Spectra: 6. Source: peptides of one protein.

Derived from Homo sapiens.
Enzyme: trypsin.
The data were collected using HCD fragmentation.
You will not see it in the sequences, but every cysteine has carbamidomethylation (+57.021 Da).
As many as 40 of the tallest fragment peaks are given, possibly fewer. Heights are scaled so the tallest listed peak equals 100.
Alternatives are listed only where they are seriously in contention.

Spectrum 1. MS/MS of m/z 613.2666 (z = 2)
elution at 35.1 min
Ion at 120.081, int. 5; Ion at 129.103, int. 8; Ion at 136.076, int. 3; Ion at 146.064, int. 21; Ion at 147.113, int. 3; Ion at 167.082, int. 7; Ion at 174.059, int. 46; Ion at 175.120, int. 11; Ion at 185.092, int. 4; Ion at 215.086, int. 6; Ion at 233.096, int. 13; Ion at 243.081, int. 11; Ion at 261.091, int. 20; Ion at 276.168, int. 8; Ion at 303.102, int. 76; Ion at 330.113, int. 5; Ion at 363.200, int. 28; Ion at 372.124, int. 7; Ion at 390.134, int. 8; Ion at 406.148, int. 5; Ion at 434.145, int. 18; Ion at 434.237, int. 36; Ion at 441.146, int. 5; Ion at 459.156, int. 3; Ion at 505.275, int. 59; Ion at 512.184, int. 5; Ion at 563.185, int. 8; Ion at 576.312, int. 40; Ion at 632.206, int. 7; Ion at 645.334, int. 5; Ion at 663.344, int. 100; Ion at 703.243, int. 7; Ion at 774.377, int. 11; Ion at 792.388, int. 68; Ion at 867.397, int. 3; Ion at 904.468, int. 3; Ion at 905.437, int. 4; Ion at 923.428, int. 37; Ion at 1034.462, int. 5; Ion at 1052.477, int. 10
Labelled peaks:
175.120: y1
276.168: y2
363.200: y3
434.237: y4
505.275: y5
576.312: y6
663.344: y7
792.388: y8
923.428: y9
1052.477: y10
174.059: b1
303.102: b2
434.145: b3
563.185: b4
645.334: y7-H2O
774.377: y8-H2O
1034.462: y10-H2O
632.206: b5-H2O
703.243: b6-H2O
146.064: a1
406.148: a3
233.096: int. EM-CO
243.081: int. EM-H2O
261.091: int. EM
372.124: int. EME-H2O
390.134: int. EME
Ranked matches: {"[+42.0106]-MEMESAAASTR": "99%"}

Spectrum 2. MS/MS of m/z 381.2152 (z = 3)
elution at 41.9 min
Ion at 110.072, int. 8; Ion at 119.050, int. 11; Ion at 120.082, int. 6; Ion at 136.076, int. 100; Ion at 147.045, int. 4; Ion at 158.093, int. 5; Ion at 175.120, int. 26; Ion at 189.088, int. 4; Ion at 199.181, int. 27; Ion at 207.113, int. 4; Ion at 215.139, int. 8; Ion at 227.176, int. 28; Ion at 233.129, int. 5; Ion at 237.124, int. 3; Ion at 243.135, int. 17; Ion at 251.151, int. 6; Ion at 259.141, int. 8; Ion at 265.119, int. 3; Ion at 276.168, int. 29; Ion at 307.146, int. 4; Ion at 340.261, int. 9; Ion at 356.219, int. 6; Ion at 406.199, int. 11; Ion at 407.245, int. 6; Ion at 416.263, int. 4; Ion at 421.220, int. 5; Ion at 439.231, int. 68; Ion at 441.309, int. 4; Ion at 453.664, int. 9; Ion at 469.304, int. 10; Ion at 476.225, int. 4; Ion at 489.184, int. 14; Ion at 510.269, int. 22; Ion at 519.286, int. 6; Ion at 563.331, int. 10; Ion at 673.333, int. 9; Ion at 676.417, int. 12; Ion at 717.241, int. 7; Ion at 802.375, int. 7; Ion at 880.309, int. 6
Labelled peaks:
175.120: y1
276.168: y2
439.231: y3
510.269: y4
673.333: y5
802.375: y6
227.176: b2
340.261: b3
469.304: b4
158.093: y1-NH3
259.141: y2-NH3
421.220: y3-H2O
199.181: a2
441.309: a4
215.139: int. IE-CO
237.124: int. YT-CO
243.135: int. IE
265.119: int. YT
356.219: int. IIE
406.199: int. IEY
519.286: int. IIEY
136.076: imm. Y
Ranked matches: {"LIIEYAYTR": "99%"}

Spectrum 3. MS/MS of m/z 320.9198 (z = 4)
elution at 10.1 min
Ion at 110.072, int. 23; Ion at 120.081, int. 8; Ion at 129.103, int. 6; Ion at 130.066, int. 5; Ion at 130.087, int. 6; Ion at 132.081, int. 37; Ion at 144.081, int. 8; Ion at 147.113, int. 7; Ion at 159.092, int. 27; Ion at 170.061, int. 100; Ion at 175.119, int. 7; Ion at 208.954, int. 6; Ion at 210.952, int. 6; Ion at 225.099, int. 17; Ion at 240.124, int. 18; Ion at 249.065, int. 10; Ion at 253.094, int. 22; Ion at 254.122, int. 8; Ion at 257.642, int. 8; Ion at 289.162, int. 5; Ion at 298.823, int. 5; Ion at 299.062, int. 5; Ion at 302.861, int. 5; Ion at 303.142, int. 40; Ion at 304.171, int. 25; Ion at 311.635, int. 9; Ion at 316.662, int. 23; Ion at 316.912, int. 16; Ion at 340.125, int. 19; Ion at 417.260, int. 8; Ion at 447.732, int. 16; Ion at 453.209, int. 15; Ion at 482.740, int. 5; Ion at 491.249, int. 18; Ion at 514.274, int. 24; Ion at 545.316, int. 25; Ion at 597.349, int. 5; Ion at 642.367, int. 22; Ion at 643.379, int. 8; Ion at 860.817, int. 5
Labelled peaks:
147.113: y1
417.260: y3
545.316: y4
642.367: y5
447.732: y7++
298.823: y7+++
491.249: y8++
129.103: y1-H2O
130.087: y1-NH3
482.740: y8-NH3++
316.662: parent-NH3++++
340.125: int. SHD
453.209: int. ISHD
110.072: imm. H
159.092: imm. W
316.912: parent-NH3++++ iso1
Ranked matches: {"WISHDPQNRK": "99%"}

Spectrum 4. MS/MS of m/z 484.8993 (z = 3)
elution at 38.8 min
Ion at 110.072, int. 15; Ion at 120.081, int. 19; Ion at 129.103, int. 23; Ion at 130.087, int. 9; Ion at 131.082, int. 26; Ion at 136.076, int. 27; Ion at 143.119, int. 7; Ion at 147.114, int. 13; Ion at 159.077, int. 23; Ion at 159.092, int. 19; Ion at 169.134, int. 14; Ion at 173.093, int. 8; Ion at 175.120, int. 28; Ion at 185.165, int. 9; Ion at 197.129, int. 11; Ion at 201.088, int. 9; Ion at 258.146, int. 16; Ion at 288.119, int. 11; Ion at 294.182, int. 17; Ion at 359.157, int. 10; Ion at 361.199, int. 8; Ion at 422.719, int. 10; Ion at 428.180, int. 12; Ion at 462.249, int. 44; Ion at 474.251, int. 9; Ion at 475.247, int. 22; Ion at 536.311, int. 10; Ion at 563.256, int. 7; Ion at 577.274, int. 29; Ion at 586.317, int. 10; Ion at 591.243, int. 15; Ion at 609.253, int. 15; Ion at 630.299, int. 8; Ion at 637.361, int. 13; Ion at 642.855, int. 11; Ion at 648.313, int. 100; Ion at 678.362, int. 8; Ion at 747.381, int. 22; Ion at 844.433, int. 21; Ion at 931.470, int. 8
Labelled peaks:
175.120: y1
361.199: y2
462.249: y3
577.274: y4
648.313: y5
747.381: y6
844.433: y7
422.719: y7++
931.470: y8
159.077: b2
288.119: b3
359.157: b4
609.253: b6
630.299: y5-H2O
591.243: b6-H2O
131.082: a2
169.134: int. PV-CO
173.093: int. AE-CO
197.129: int. PV
201.088: int. AE
136.076: imm. Y
159.092: imm. W
Ranked matches: {"SAEAYSPVAN[+0.9840]TWR": "99%"}

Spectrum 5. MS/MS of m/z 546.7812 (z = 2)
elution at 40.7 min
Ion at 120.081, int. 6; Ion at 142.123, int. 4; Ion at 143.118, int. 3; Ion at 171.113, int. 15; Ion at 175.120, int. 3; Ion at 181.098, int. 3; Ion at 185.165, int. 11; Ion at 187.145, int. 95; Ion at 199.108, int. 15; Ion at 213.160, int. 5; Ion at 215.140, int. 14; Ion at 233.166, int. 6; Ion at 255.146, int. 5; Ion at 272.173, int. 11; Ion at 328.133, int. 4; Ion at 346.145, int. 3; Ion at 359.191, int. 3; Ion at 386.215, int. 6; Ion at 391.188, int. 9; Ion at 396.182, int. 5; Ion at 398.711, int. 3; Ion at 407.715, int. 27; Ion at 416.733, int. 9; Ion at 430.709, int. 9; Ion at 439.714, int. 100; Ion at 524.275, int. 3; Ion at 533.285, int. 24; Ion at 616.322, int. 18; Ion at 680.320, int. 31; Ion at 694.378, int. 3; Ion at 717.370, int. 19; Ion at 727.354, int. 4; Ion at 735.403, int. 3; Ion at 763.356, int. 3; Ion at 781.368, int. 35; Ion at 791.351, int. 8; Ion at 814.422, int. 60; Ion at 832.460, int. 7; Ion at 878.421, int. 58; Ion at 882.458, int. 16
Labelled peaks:
175.120: y1
272.173: y2
386.215: y3
533.285: y4
680.320: y5
781.368: y6
391.188: y6++
878.421: y7
439.714: y7++
215.140: b2
255.146: y2-NH3
616.322: y5-CH4SO
717.370: y6-CH4SO
763.356: y6-H2O
359.191: y6-CH4SO++
814.422: y7-CH4SO
407.715: y7-CH4SO++
430.709: y7-H2O++
187.145: a2
171.113: int. PT-CO
181.098: int. PT-H2O
199.108: int. PT
328.133: int. PTM[+15.9949]-H2O
346.145: int. PTM[+15.9949]
120.081: imm. F
Ranked matches: {"TIPTM[+15.9949]FNPR": "99%"}

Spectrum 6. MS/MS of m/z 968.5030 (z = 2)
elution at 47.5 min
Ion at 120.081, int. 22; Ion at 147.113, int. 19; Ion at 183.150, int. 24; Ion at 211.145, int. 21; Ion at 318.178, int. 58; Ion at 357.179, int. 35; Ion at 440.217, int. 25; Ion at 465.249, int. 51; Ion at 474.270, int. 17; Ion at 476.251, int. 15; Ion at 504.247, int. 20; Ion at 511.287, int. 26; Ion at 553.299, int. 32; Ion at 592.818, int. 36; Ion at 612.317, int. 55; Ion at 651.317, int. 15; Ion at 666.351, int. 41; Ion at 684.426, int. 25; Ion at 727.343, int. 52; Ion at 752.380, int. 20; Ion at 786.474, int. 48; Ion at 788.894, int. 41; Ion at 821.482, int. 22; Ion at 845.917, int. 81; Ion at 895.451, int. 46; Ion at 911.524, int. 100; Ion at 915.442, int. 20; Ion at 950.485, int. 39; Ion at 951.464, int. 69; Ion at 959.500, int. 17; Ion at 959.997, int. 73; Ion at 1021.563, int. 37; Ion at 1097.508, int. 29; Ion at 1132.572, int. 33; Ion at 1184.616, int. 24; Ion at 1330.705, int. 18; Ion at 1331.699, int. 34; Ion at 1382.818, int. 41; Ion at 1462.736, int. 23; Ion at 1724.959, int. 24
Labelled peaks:
147.113: y1
474.270: y4
752.380: y6
915.442: y7
684.426: b6
821.482: b7
1021.563: b9
511.287: b9++
592.818: b10++
1331.699: b11
666.351: b11++
1462.736: b12
788.894: b13++
845.917: b14++
895.451: b15++
1097.508: y9-H2O
959.500: parent-H2O++
959.997: parent-NH3++
120.081: imm. F
Ranked matches: {"VRLALMHAEYFMNNVK": "99%"}

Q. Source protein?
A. Kelch-like protein 10 (KLHL10, Q6JEL2).

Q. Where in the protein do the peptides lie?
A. MEMESAAASTR (1-11), LIIEYAYTR (92-100), WISHDPQNRK (210-219), VRLALMHAEYFMNNVK (229-244), SAEAYSPVANTWR (496-508), TIPTMFNPR (509-517).

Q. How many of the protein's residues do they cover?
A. 68 of the 608 residues, or 11%.